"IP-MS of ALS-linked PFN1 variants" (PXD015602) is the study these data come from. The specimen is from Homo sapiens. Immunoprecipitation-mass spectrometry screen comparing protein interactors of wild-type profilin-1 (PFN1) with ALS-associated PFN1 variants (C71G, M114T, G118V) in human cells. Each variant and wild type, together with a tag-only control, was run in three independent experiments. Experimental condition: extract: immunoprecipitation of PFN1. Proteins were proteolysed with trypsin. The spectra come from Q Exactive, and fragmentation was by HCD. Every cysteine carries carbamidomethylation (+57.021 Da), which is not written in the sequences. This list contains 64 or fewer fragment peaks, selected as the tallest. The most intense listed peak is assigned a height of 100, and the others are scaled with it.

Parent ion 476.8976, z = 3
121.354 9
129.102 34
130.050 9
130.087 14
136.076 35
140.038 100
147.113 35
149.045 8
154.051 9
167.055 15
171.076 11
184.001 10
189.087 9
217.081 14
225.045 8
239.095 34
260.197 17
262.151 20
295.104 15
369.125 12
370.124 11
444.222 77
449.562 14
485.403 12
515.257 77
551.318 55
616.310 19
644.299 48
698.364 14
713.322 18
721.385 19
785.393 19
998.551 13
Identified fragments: y1 +K = 147.113 | y2 +I = 260.197 | y4 +YQ = 551.318 | y5 +M(ox) = 698.364 | y6 +S = 785.393 | b4 = 444.222 | b5 +A = 515.257 | b6 +E = 644.299 | y1-H2O = 129.102 | y1-NH3 = 130.087 | y6-CH4SO = 721.385 | b7-H2O = 713.322 | ES-CO internal = 189.087 | ES internal = 217.081 | immonium Y = 136.076
Interpretation: SRAEAESM(ox)YQIK - confident
Modifications: oxidation on M8
Precursor mass error: -0.4 ppm
Backbone bonds with an ion: 7 of 11
Organism: Homo sapiens
Neutral mass: 1427.671 Da
Residues the ladder does not order: S1-E4, Y9-Q10